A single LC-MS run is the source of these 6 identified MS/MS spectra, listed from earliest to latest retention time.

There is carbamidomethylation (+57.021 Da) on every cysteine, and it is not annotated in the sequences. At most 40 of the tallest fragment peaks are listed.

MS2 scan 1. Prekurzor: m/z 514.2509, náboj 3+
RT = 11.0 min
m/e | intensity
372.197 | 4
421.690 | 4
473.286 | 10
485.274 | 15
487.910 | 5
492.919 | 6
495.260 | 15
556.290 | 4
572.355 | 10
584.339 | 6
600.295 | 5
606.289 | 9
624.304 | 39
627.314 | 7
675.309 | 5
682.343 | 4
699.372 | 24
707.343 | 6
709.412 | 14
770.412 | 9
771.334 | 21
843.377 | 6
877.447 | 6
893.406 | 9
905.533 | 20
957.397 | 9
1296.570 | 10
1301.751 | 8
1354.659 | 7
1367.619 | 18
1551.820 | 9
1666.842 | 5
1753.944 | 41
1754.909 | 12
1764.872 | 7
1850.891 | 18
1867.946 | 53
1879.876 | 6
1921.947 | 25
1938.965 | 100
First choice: NKELVDAM[+15.9949]EANYK
Conf.: 0.99
Alternative assignments: none
PTMs: oxidation on M8
Chemical formula: C65H105N17O24S
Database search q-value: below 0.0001
Fragment annotation: 624.30 -> y_5, 699.37 -> b_6, 771.33 -> y_6, 495.26 -> y_4, 485.27 -> b_4, 893.41 -> y_8-64, 770.41 -> b_7, 957.40 -> y_8, 606.29 -> y_5-18, 492.92 -> precursor-64^3+, 707.34 -> y_6-64, 584.34 -> b_5, 421.69 -> y_7^2+, 682.34 -> b_6-17
Apparently also in the isolation window: IANSDSYHMKPVHVVQAR (4+, m/z 513.77): 473.29 -> y_4, 572.36 -> y_5, 709.41 -> y_6, 905.53 -> y_8, 1551.82 -> y_13, 1938.97 -> y_17

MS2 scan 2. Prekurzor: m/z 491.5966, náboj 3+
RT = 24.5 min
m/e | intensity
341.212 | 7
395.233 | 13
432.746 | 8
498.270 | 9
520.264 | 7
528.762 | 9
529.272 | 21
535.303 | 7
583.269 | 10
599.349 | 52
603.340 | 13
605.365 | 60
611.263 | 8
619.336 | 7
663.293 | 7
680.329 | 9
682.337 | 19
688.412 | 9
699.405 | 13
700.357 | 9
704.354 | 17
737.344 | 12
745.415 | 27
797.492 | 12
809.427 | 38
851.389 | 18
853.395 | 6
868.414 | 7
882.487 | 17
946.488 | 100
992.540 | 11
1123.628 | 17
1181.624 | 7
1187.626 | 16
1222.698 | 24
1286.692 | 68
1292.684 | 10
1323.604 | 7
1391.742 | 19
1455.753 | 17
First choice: WVLQHGM[+15.9949]PIFTK
Conf.: 0.99
Alternative assignments: none
PTMs: oxidation on M7
Chemical formula: C70H105N17O16S
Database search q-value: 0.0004
Fragment annotation: 946.49 -> y_8, 1286.69 -> y_11, 605.37 -> y_5, 809.43 -> y_7, 1222.70 -> y_11-64, 851.39 -> b_7-17, 882.49 -> y_8-64, 704.35 -> b_6-17, 1123.63 -> y_10-64, 1187.63 -> y_10, 395.23 -> y_3, 528.76 -> y_9-18^2+, 868.41 -> b_7

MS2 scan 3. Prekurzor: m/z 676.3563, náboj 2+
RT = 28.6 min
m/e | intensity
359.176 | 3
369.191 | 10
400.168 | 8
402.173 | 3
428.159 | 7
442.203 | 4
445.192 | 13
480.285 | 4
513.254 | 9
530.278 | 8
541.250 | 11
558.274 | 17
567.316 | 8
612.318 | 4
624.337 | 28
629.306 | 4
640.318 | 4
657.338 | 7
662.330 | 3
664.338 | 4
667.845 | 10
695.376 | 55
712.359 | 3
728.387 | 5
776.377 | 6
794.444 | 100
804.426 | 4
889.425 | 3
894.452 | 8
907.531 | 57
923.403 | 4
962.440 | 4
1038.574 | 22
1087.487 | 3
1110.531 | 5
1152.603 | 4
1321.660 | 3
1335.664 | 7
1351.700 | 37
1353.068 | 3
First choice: AGANMIVAGSSVFK
Conf.: 0.99
Alternative assignments: none
PTMs: none
Chemical formula: C59H98N16O18S
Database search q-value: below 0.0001
Fragment annotation: 794.44 -> y_8, 907.53 -> y_9, 695.38 -> y_7, 624.34 -> y_6, 1038.57 -> y_10, 558.27 -> b_6, 445.19 -> b_5, 541.25 -> b_6-17, 667.85 -> precursor-17^2+, 530.28 -> a_6, 567.32 -> y_5, 428.16 -> b_5-17, 657.34 -> b_7, 728.39 -> b_8, 640.32 -> b_7-17, 1152.60 -> y_11, 480.29 -> y_4, 359.18 -> internal NMI

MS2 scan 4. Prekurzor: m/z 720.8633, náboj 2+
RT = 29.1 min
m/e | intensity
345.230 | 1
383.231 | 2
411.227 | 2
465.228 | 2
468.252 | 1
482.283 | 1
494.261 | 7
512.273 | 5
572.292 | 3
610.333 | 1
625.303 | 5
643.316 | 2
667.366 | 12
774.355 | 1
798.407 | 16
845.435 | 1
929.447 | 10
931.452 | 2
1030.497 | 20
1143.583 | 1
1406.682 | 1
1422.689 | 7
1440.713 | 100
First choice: [-17.0265]-QSVITMMGQHAVR
Conf.: 0.99
Alternative assignments: none
PTMs: cyclisation to pyroglutamate on the N-terminus
Chemical formula: C60H101N19O18S2
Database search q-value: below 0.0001
Fragment annotation: 1440.71 -> precursor, 1030.50 -> y_9, 798.41 -> y_7, 667.37 -> y_6, 929.45 -> y_8, 494.26 -> b_5-18, 512.27 -> b_5, 625.30 -> b_6-18, 572.29 -> y_10^2+, 465.23 -> y_8^2+, 411.23 -> b_4, 383.23 -> a_4, 643.32 -> b_6, 774.36 -> b_7, 482.28 -> y_4, 1143.58 -> y_10, 345.23 -> y_3

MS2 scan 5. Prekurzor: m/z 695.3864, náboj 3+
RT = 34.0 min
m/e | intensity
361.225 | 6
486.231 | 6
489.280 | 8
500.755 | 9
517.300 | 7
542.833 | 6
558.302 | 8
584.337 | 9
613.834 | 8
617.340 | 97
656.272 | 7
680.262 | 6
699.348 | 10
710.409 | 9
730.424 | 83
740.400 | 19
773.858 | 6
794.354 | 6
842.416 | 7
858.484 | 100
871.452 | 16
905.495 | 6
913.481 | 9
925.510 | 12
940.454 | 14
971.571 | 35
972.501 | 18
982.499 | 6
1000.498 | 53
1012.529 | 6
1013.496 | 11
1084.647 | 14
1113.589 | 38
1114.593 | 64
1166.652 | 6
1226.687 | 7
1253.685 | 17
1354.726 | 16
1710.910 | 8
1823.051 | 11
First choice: VTGVQASDLELLQIQQVSR
Conf.: 0.90
Alternative assignments: none
PTMs: none
Chemical formula: C89H154N26O31
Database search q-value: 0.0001
Fragment annotation: 858.48 -> y_7, 617.34 -> y_5, 730.42 -> y_6, 1000.50 -> b_10, 1113.59 -> b_11, 971.57 -> y_8, 972.50 -> a_10, 871.45 -> b_9, 1354.73 -> b_13, 1084.65 -> y_9, 1710.91 -> y_15-17, 489.28 -> y_4, 1226.69 -> b_12, 542.83 -> y_9^2+, 361.23 -> y_3, 982.50 -> b_10-18, 905.50 -> y_16-17^2+

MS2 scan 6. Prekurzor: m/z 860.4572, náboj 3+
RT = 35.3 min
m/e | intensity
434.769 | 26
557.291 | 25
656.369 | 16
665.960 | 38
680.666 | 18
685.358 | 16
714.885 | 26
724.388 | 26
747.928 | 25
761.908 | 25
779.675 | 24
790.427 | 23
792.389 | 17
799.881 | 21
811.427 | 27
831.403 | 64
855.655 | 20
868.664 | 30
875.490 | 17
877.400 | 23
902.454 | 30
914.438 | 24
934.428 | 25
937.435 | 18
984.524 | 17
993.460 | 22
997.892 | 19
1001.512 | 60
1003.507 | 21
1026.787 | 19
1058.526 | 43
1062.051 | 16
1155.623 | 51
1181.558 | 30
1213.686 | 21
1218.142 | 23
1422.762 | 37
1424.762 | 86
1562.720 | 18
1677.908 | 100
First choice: TDAGLVQAISAQPVAVGVAADNPTWK
Conf.: 0.90
Alternative assignments: none
PTMs: none
Chemical formula: C114H183N31O37
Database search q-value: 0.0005
Fragment annotation: 1677.91 -> b_18, 1424.76 -> y_14, 831.40 -> y_7, 1001.51 -> y_9, 1155.62 -> b_12, 1058.53 -> y_10, 1422.76 -> b_15, 902.45 -> y_8, 557.29 -> b_6, 1003.51 -> y_20-17^2+, 685.36 -> b_7

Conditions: The sample comes from Phytophthora nicotianae. Conditions of this sample: material: zoospore flagella membrane fraction; time: zoospore stage; medium: V8 liquid medium, then 2% water agar for 7 days, zoospores released in water; extract: membrane-enriched (Mem-PER), SDS-PAGE gel band in-gel tryptic digest. Protein digestion was performed with trypsin. MS used: timsTOF Pro.